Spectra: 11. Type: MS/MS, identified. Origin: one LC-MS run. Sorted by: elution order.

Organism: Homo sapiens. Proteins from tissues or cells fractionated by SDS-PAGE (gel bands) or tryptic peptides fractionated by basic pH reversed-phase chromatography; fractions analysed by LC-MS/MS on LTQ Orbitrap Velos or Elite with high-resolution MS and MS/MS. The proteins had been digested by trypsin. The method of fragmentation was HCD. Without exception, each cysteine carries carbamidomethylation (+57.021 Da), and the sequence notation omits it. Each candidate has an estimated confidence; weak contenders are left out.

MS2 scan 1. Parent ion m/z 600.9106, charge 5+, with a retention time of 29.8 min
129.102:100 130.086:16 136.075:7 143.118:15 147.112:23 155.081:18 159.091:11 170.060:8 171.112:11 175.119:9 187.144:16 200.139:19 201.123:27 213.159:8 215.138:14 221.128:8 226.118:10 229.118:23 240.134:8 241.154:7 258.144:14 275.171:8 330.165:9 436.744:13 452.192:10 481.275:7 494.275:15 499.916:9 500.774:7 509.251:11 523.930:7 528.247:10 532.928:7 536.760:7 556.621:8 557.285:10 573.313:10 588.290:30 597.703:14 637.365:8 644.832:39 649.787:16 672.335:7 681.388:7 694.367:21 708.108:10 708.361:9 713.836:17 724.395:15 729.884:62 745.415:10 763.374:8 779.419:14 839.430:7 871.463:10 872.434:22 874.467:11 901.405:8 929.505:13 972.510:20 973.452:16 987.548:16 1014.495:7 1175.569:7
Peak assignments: {"147.112": "y1", "275.171": "y2", "1175.569": "y10", "588.290": "y10++", "644.832": "y11++", "694.367": "y12++", "729.884": "y13++", "779.419": "y14++", "536.760": "b8++", "129.102": "y1-H2O", "130.086": "y1-NH3", "258.144": "y2-NH3", "528.247": "b8-NH3++", "649.787": "b10-NH3++", "713.836": "b11-NH3++", "763.374": "b12-NH3++", "159.091": "immonium W"}
Interpretation: (carb)-KWQVSREDQDKVAVLSQNRTENAQK 90%
Precursor error: -0.2 ppm
Source protein: Acetyl-CoA acetyltransferase, cytosolic (ACAT2, Q9BWD1)
Protein positions: 170-194

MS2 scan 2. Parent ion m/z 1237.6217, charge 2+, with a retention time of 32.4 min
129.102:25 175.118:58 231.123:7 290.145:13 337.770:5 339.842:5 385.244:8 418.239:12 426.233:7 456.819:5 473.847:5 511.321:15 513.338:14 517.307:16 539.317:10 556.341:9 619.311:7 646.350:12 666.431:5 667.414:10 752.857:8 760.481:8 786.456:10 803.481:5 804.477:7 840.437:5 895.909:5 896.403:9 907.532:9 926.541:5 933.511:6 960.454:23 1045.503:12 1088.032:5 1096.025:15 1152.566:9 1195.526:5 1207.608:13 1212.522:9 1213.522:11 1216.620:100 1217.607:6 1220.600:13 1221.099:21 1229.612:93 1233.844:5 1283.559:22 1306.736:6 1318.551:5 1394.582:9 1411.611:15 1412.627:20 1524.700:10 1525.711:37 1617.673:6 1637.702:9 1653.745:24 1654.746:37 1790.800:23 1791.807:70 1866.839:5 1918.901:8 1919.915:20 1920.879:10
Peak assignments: {"175.118": "y1", "290.145": "y2", "418.239": "y3", "517.307": "y4", "646.350": "y5", "1212.522": "y9", "1283.559": "y10", "1411.611": "y11", "1524.700": "y12", "1653.745": "y13", "1790.800": "y14", "895.909": "y14++", "1918.901": "y15", "556.341": "b5", "1394.582": "y11-NH3", "426.233": "b4-NH3", "539.317": "b5-NH3", "666.431": "b6-H2O", "667.414": "b6-NH3", "803.481": "b7-H2O", "804.477": "b7-NH3", "933.511": "b8-NH3", "385.244": "int LTGI", "896.403": "y14++ M+1", "1213.522": "y9 M+1", "1412.627": "y11 M+1", "1654.746": "y13 M+1"}
Interpretation: (carb)-KLTGIKHELQANCYEEVKDR 99%
Precursor error: -3.8 ppm
Source protein: Cofilin-1 (CFL1, P23528)
Protein positions: 127-146

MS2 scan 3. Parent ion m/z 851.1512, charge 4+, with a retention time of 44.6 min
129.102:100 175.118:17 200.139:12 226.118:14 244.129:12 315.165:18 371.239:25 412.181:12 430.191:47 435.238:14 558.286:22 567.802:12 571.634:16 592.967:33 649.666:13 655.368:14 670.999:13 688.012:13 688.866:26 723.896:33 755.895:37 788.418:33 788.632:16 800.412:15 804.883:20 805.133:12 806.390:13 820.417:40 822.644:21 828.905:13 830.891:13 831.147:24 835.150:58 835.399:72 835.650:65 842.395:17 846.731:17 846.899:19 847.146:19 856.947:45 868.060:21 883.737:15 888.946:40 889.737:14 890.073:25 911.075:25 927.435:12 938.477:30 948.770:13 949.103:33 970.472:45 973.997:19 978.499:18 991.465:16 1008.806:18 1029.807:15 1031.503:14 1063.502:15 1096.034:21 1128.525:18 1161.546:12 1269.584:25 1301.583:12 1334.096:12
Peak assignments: {"175.118": "y1", "435.238": "y3", "755.895": "y12++", "820.417": "y13++", "888.946": "y14++", "592.967": "y14+++", "970.472": "y15++", "670.999": "y16+++", "1063.502": "y17++", "1301.583": "y21++", "868.060": "y21+++", "911.075": "y22+++", "948.770": "y23+++", "991.465": "y24+++", "1029.807": "y25+++", "315.165": "b3", "430.191": "b4", "558.286": "b5", "800.412": "b7", "371.239": "y3-CH4SO", "723.896": "y12-CH4SO++", "788.418": "y13-CH4SO++", "856.947": "y14-CH4SO++", "938.477": "y15-CH4SO++", "1031.503": "y17-CH4SO++", "1269.584": "y21-CH4SO++", "412.181": "b4-H2O", "835.150": "p-CH4SO++++", "846.899": "p-NH3++++", "835.399": "p-CH4SO++++ M+1", "835.650": "p-CH4SO++++ M+2", "847.146": "p-NH3++++ M+1", "949.103": "y23+++ M+1"}
Interpretation: DAKDKLESEMEDAYHEHQANLLRQDLM(ox)R 90%
Precursor error: -0.6 ppm
Source protein: Splicing factor, proline- and glutamine-rich (SFPQ, P23246)
Protein positions: 514-541

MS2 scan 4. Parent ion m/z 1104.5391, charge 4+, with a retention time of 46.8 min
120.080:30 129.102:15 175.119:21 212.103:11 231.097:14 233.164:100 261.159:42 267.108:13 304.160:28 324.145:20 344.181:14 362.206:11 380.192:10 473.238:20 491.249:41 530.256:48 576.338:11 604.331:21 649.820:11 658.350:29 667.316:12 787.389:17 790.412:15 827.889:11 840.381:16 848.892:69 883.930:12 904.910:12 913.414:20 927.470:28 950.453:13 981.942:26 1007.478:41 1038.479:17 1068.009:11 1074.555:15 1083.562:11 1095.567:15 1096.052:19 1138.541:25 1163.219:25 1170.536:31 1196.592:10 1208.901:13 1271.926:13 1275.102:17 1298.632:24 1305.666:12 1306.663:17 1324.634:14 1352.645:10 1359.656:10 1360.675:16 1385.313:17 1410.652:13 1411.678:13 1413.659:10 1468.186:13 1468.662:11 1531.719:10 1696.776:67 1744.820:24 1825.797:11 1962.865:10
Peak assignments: {"175.119": "y1", "304.160": "y2", "530.256": "y4", "658.350": "y5", "787.389": "y6", "950.453": "y7", "1007.478": "y8", "1170.536": "y9", "1298.632": "y10", "649.820": "y10++", "1413.659": "y11", "1696.776": "y14", "848.892": "y14++", "913.414": "y15++", "1962.865": "y16", "981.942": "y16++", "1038.479": "y17++", "1138.541": "y19++", "1275.102": "y21++", "1324.634": "y22++", "1410.652": "y24++", "1531.719": "y26++", "1163.219": "y30+++", "1208.901": "y31+++", "1385.313": "y35+++", "261.159": "b2", "362.206": "b3", "491.249": "b4", "604.331": "b5", "790.412": "b6", "927.470": "b7", "1352.645": "b11", "883.930": "b15++", "1359.656": "b23++", "840.381": "y14-NH3++", "473.238": "b4-H2O", "233.164": "a2", "576.338": "a5", "212.103": "int PN", "231.097": "int TE", "267.108": "int HE", "324.145": "int WH", "344.181": "int ITE", "380.192": "int LHE", "120.080": "immonium F"}
Interpretation: FITEIWHPNVDKNGDVCISILHEPGEDKYGYEKPEER picked at isotope +1 85%
Source protein: Ubiquitin-conjugating enzyme E2 G1 (UBE2G1, P62253)
Protein positions: 74-110

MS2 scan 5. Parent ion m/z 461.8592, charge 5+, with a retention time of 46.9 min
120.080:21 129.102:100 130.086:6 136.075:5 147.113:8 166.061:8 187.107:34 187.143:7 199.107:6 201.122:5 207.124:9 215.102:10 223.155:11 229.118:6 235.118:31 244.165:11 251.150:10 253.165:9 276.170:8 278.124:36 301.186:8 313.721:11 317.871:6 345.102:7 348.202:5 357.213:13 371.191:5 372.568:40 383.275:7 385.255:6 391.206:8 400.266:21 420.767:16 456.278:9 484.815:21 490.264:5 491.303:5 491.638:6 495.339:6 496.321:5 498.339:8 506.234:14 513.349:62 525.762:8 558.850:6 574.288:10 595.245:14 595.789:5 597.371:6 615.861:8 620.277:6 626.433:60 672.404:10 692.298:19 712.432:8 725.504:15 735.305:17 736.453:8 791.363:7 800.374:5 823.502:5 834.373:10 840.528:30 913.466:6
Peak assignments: {"147.113": "y1", "244.165": "y2", "400.266": "y3", "513.349": "y4", "626.433": "y5", "313.721": "y5++", "725.504": "y6", "840.528": "y7", "420.767": "y7++", "484.815": "y8++", "372.568": "y9+++", "615.861": "y10++", "672.404": "y11++", "736.453": "y12++", "491.303": "y12+++", "278.124": "b2", "391.206": "b3", "506.234": "b4", "620.277": "b5", "735.305": "b6", "834.373": "b7", "595.789": "b10++", "129.102": "y1-H2O", "130.086": "y1-NH3", "495.339": "y4-H2O", "496.321": "y4-NH3", "823.502": "y7-NH3", "187.107": "int DV-CO", "201.122": "int ID-CO", "215.102": "int DV", "223.155": "int HI-CO", "229.118": "int ID", "251.150": "int HI", "276.170": "int FK", "345.102": "int DND", "357.213": "int KLD", "383.275": "int LLR", "456.278": "int DVKL", "490.264": "int FKDV", "120.080": "immonium F", "491.638": "y12+++ M+1"}
Interpretation: (carb)-PHIDNDVKLDFKDVLLRPK 99%
Precursor error: +0.3 ppm
Source protein: GMP reductase 2 (GMPR2, Q9P2T1)
Protein positions: 2-20

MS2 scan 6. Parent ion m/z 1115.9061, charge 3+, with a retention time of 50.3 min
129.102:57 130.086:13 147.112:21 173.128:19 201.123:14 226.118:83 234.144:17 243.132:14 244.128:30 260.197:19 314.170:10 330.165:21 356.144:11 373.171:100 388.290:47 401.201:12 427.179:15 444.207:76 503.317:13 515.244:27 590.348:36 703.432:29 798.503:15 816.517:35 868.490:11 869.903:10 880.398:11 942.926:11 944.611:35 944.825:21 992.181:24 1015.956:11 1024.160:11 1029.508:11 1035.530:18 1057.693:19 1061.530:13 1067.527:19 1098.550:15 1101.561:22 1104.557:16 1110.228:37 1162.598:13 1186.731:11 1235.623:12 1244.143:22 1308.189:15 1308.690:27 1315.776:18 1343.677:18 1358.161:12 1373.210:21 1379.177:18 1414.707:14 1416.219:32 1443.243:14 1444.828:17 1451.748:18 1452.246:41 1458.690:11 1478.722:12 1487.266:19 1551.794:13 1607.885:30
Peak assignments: {"147.112": "y1", "260.197": "y2", "388.290": "y3", "503.317": "y4", "590.348": "y5", "703.432": "y6", "816.517": "y7", "944.611": "y8", "1057.693": "y9", "1186.731": "y10", "1315.776": "y11", "1444.828": "y12", "1607.885": "y13", "868.490": "y14++", "1244.143": "y20++", "1308.189": "y21++", "1416.219": "y23++", "1451.748": "y24++", "1487.266": "y25++", "1551.794": "y26++", "244.128": "b2", "373.171": "b3", "444.207": "b4", "515.244": "b5", "869.903": "b15++", "1015.956": "b17++", "129.102": "y1-H2O", "130.086": "y1-NH3", "798.503": "y7-H2O", "1235.623": "y20-NH3++", "1443.243": "y24-NH3++", "226.118": "b2-H2O", "942.926": "b16-NH3++", "1110.228": "p-NH3+++", "173.128": "int LS-CO", "201.123": "int LS", "243.132": "int LE", "314.170": "int LEA", "1308.690": "y21++ M+1", "1452.246": "y24++ M+1"}
Interpretation: (carb)-SLEAASEKYSEKEDKYEEEIKLLSDKLK 99%
Precursor error: +2.7 ppm
Source protein: Tropomyosin alpha-4 chain (TPM4, P67936)
Protein positions: 170-197

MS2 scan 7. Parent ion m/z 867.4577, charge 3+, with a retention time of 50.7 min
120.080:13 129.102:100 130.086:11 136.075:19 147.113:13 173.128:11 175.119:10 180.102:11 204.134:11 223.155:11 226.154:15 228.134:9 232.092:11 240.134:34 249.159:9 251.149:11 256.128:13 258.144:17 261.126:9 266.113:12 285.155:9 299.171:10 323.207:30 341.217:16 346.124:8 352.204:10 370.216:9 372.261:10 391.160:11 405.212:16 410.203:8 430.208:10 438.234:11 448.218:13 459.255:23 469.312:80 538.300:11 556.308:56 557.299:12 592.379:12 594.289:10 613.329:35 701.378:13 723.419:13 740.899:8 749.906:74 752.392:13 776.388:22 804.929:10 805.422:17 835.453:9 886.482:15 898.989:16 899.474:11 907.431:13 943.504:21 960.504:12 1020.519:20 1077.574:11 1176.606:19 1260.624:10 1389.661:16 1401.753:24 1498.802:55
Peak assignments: {"147.113": "y1", "204.134": "y2", "459.255": "y5", "556.308": "y6", "613.329": "y7", "776.388": "y8", "907.431": "y9", "1020.519": "y10", "1176.606": "y12", "1401.753": "y14", "701.378": "y14++", "1498.802": "y15", "749.906": "y15++", "898.989": "y18++", "448.218": "b3", "129.102": "y1-H2O", "130.086": "y1-NH3", "538.300": "y6-H2O", "740.899": "y15-H2O++", "804.929": "y16-H2O++", "805.422": "y16-NH3++", "430.208": "b3-H2O", "226.154": "int PK", "228.134": "int NL", "256.128": "int PGT", "285.155": "int NLG", "299.171": "int GIQ", "323.207": "int PPK", "391.160": "int FEN", "405.212": "int KFE", "410.203": "int PPGTG", "592.379": "int PPKGVL", "120.080": "immonium F", "136.075": "immonium Y"}
Interpretation: (carb)-EKFENLGIQPPKGVLMYGPPGTGK 98%
Precursor error: +1.7 ppm
Source protein: 26S proteasome regulatory subunit 6A (PSMC3, P17980)
Protein positions: 210-233

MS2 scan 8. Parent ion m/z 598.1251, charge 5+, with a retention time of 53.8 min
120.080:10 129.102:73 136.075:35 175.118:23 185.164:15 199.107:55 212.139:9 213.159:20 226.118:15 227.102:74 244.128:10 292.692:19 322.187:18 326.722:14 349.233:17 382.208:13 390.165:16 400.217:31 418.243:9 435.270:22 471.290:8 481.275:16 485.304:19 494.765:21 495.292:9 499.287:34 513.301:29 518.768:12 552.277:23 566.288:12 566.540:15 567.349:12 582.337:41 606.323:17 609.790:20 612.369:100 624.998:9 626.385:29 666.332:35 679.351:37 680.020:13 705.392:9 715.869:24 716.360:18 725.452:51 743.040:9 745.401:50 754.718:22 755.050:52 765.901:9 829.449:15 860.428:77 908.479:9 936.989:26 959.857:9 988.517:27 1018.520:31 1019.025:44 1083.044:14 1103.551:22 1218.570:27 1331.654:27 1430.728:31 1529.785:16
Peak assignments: {"175.118": "y1", "322.187": "y2", "435.270": "y3", "582.337": "y4", "745.401": "y5", "860.428": "y6", "988.517": "y7", "494.765": "y7++", "1103.551": "y8", "552.277": "y8++", "1218.570": "y9", "609.790": "y9++", "1331.654": "y10", "666.332": "y10++", "1430.728": "y11", "715.869": "y11++", "1529.785": "y12", "829.449": "y13++", "908.479": "y15++", "936.989": "y16++", "624.998": "y16+++", "1018.520": "y17++", "679.351": "y17+++", "1083.044": "y18++", "754.718": "y19+++", "400.217": "b4", "499.287": "b5", "612.369": "b6", "725.452": "b7", "418.243": "y3-NH3", "382.208": "b4-H2O", "481.275": "b5-H2O", "606.323": "b12-NH3++", "129.102": "a2", "244.128": "a3", "471.290": "a5", "185.164": "int VL-CO", "199.107": "int PE-CO", "213.159": "int VL", "227.102": "int PE", "390.165": "int PEY", "120.080": "immonium F", "136.075": "immonium Y", "755.050": "y19+++ M+1", "1019.025": "y17++ M+1"}
Interpretation: VGDKVLLPEYGGTKVVLDDKDYFLFR 99%
Precursor error: +1.3 ppm
Source protein: 10 kDa heat shock protein, mitochondrial (HSPE1, P61604)
Protein positions: 67-92

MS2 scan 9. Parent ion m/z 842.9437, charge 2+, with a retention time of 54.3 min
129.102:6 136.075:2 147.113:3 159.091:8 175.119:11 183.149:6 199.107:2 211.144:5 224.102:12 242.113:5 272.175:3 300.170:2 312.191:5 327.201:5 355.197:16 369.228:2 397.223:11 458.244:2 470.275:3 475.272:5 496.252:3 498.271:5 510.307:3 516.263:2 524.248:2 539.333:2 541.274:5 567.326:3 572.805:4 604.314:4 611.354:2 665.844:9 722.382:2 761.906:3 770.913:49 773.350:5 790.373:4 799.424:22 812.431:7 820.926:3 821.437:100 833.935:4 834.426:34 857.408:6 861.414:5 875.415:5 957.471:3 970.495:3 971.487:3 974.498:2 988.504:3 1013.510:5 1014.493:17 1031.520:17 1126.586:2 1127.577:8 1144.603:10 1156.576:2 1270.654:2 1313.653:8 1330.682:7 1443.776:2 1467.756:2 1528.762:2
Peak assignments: {"175.119": "y1", "475.272": "y4", "604.314": "y5", "790.373": "y7", "861.414": "y8", "974.498": "y9", "1031.520": "y10", "516.263": "y10++", "1144.603": "y11", "572.805": "y11++", "1330.682": "y12", "665.844": "y12++", "1443.776": "y13", "722.382": "y13++", "770.913": "y14++", "242.113": "b2", "355.197": "b3", "541.274": "b4", "458.244": "y4-NH3", "773.350": "y7-NH3", "957.471": "y9-NH3", "1013.510": "y10-H2O", "1014.493": "y10-NH3", "1126.586": "y11-H2O", "1127.577": "y11-NH3", "1313.653": "y12-NH3", "761.906": "y14-H2O++", "224.102": "b2-H2O", "327.201": "a3", "833.935": "p-H2O++", "834.426": "p-NH3++", "183.149": "int PL-CO", "211.144": "int PL", "272.175": "int LW-CO", "300.170": "int LW", "397.223": "int PLW", "470.275": "int LWIG", "510.307": "int PLWI", "567.326": "int PLWIG", "159.091": "immonium W"}
Interpretation: (carb)-TPLWIGLAGEEGSRR 99%
Precursor error: +2.1 ppm
Source protein: C-type mannose receptor 2 (MRC2, Q9UBG0)
Protein positions: 1181-1195

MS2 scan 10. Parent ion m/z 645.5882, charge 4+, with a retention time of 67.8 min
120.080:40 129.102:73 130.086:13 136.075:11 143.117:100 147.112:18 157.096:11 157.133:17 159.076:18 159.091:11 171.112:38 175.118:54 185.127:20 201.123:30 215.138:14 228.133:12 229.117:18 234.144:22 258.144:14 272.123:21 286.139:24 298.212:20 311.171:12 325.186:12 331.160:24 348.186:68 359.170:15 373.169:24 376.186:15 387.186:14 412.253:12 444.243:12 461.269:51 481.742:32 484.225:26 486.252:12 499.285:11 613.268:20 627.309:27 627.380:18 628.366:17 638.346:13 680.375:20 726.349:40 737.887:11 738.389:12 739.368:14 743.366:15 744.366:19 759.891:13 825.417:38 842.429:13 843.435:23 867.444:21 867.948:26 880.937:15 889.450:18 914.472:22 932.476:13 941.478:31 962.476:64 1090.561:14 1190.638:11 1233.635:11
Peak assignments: {"175.118": "y1", "484.225": "y4", "613.268": "y5", "726.349": "y6", "825.417": "y7", "962.476": "y8", "481.742": "y8++", "1090.561": "y9", "680.375": "y12++", "737.887": "y13++", "867.444": "y16++", "258.144": "int TGV", "272.123": "int GVD", "286.139": "int DAV", "373.169": "int TGVD", "376.186": "int DLF", "387.186": "int TDAV", "120.080": "immonium F", "738.389": "y13++ M+1", "867.948": "y16++ M+1"}
Interpretation: (carb)-GITGVDLFGTTDAVVKHVLEGHDR 90%
Precursor error: +3.8 ppm
Source protein: Coatomer subunit alpha (COPA, P53621)
Protein positions: 183-206

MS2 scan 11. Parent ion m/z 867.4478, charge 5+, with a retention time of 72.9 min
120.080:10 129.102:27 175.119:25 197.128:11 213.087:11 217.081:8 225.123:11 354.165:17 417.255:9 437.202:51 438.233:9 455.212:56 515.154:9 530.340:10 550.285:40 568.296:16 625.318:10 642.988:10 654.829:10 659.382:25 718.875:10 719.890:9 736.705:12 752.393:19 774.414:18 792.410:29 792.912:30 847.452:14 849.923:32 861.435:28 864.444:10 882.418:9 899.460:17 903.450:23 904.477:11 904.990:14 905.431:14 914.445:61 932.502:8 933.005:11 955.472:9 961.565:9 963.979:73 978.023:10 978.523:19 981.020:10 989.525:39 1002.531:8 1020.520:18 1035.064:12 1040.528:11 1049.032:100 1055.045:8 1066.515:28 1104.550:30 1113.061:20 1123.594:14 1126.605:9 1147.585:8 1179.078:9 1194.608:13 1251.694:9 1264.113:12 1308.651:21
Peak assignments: {"175.119": "y1", "417.255": "y3", "530.340": "y4", "659.382": "y5", "774.414": "y6", "903.450": "y7", "1066.515": "y8", "1194.608": "y9", "1308.651": "y10", "654.829": "y10++", "718.875": "y11++", "792.410": "y12++", "849.923": "y13++", "914.445": "y14++", "963.979": "y15++", "642.988": "y15+++", "1020.520": "y16++", "1049.032": "y17++", "1113.061": "y18++", "1264.113": "y21++", "225.123": "b2", "354.165": "b3", "455.212": "b4", "568.296": "b5", "625.318": "b6", "882.418": "b8", "1123.594": "b10", "1251.694": "b11", "847.452": "b15++", "932.502": "b17++", "989.525": "b18++", "1055.045": "b19++", "1147.585": "b21++", "955.472": "y15-NH3++", "1104.550": "y18-NH3++", "437.202": "b4-H2O", "550.285": "b5-H2O", "981.020": "b18-NH3++", "197.128": "a2", "120.080": "immonium F", "792.912": "y12++ M+1", "933.005": "b17++ M+1"}
Interpretation: (pyro)-QLETLGQEKLKLEAELGNMQGLVEDFKNKYEDEINKR 99%
Precursor error: +1.8 ppm
Source protein: Keratin, type II cytoskeletal 8 (KRT8, P05787)
Protein positions: 150-186